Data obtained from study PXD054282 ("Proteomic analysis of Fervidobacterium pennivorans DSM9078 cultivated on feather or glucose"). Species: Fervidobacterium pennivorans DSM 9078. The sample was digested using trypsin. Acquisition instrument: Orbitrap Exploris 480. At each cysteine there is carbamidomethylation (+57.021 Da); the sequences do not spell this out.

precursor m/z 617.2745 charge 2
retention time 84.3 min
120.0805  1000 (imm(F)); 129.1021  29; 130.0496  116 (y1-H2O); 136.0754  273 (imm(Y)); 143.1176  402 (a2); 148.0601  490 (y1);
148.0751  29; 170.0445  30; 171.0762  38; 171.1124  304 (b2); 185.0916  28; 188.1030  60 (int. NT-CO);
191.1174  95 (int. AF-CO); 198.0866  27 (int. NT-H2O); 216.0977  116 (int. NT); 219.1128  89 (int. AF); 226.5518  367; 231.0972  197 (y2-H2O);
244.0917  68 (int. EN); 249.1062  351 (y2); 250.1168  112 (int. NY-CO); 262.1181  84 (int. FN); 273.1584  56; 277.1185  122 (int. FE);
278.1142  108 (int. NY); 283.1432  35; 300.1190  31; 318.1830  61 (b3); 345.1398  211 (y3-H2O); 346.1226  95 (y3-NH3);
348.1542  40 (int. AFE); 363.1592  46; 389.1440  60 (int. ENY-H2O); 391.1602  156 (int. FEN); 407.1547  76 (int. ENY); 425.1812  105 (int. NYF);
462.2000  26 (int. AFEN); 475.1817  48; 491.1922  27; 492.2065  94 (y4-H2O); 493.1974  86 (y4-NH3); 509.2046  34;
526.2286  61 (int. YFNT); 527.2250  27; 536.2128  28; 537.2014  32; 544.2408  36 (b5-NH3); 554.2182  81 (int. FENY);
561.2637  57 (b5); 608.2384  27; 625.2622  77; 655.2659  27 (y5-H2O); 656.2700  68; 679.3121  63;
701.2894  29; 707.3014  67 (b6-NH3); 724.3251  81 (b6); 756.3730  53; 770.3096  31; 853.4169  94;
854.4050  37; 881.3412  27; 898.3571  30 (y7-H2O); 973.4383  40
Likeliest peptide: VAFENYFNTE
P(correct): 0.99
Modifications: none | Elemental formula: C57H76N12O19 | Calculated mass: 1232.5350 Da | Bonds covered: 6 of 9 | Protein match: Prepilin-type N-terminal cleavage/methylation domain-containing protein (Ferpe_0619, H9UB55) | Protein's organism: Fervidobacterium pennivorans | Measured neutral mass: 1232.534 Da | Termini: one end was not made by the enzyme